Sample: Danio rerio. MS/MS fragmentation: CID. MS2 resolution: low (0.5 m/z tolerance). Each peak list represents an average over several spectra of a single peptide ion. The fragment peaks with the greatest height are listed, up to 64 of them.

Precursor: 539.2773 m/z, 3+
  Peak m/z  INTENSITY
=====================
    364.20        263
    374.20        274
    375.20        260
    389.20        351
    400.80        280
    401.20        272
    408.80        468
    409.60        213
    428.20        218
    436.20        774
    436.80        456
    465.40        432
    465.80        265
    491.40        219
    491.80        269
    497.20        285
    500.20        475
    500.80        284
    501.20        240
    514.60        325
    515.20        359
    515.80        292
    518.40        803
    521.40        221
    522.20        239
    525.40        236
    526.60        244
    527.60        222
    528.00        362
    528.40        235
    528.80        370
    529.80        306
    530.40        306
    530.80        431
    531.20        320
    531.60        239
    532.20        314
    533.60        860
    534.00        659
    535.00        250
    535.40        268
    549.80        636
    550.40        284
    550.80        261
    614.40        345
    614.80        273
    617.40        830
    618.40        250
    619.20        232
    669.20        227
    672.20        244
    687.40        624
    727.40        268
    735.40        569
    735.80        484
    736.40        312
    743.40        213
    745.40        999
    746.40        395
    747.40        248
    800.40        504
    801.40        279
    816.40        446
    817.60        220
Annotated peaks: 389.20 is y3, 518.40 is y4, 617.40 is y5, 745.40 is y6, 816.40 is y7, 408.80 is y7++, 465.40 is y8++, 687.40 is b7, 800.40 is b8, 400.80 is b8++, 436.20 is b9++, 549.80 is b11++, 614.40 is b12++, 735.40 is b14++, 533.60 is precursor-H2O+++, 618.40 is y5 isotope, 746.40 is y6 isotope, 801.40 is b8 isotope, 817.60 is y7 isotope
Possible sequences:
- KEADDGALAQVELEK: 99%
PTMs: none
Molecular formula: C68H114N18O27
Theoretical neutral mass: 1614.8101 Da